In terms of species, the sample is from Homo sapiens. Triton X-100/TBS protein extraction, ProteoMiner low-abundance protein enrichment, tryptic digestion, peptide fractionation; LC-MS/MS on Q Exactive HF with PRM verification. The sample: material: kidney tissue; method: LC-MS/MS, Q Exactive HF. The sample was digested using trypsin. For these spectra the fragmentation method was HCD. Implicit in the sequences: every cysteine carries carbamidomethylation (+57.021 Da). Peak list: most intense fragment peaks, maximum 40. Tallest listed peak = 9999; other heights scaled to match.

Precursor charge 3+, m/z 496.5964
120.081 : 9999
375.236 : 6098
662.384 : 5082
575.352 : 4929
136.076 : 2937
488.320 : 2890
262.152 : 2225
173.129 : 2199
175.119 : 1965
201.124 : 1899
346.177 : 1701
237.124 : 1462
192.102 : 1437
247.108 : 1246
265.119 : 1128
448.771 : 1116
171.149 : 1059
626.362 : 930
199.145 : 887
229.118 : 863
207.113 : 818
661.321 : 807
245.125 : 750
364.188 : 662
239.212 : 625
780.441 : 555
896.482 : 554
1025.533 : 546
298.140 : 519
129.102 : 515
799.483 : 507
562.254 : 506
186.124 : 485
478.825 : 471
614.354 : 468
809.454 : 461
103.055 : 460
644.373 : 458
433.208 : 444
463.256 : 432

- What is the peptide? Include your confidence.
  YTVVESFSSLLSR
Reliability: secure
Could also be: none close

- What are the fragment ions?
  immonium F = 120.08; immonium Y = 136.08; int. VV-CO = 171.15; int. TV-CO = 173.13; y1+ = 175.12; int. VV = 199.15; int. TV = 201.12; int. VE = 229.12; a2+ = 237.12; y2-NH3+ = 245.13; b2-H2O+ = 247.11; y2+ = 262.15; b2+ = 265.12; b3-H2O+ = 346.18; b3+ = 364.19; y3+ = 375.24; b4+ = 463.26; y4+ = 488.32; y5+ = 575.35; y6-H2O+ = 644.37; b6-H2O+ = 661.32; y6+ = 662.38; y7+ = 809.45; y8+ = 896.48; y9+ = 1025.53